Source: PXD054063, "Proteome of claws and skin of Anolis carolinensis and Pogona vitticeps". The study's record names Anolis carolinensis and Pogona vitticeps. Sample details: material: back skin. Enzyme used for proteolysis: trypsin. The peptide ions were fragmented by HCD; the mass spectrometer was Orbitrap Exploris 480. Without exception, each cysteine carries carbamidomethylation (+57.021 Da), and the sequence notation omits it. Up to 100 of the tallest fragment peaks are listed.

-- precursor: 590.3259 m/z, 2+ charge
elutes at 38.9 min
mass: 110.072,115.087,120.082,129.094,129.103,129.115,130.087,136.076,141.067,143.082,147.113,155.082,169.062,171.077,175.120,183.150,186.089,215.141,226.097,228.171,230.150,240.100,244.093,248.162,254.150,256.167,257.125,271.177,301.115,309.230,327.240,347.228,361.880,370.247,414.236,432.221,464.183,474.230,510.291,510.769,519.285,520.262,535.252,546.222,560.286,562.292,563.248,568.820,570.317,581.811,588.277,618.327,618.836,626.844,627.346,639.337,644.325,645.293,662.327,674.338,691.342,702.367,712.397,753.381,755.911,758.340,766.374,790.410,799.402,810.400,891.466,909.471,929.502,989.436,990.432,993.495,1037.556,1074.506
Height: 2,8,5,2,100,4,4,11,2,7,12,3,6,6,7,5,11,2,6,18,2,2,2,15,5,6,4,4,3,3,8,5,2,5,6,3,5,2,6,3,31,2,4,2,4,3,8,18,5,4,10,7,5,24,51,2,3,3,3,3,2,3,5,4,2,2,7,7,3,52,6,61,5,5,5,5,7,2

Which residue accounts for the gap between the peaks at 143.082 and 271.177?
Here the gap is 128.095, a match for lysine (K) with its residue mass of 128.095.

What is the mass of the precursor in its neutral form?
Computed: 1178.637 Da. Method: (m/z − 1.00728) × 2.

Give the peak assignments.
147.113,y1
248.162,y2
347.228,y3
510.291,y4
639.337,y5
753.381,y6
810.400,y7
909.471,y8
1037.556,y9
519.285,y9 2+
143.082,b1
271.177,b2
370.247,b3
129.103,y1-H2O
130.087,y1-NH3
230.150,y2-H2O
891.466,y8-H2O
510.769,y9-NH3 2+
254.150,b2-NH3
115.087,a1
581.811,p-NH3 2+
301.115,internal-GNE
136.076,immonium Y

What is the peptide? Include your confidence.
1. [Carbamyl]-VKVGNEYVTK 0.85
2. something unlisted 0.15

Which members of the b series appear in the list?
b1, b2 and b3.

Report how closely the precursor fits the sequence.
A theoretical m/z of 590.3220 puts the error at +6.5 ppm.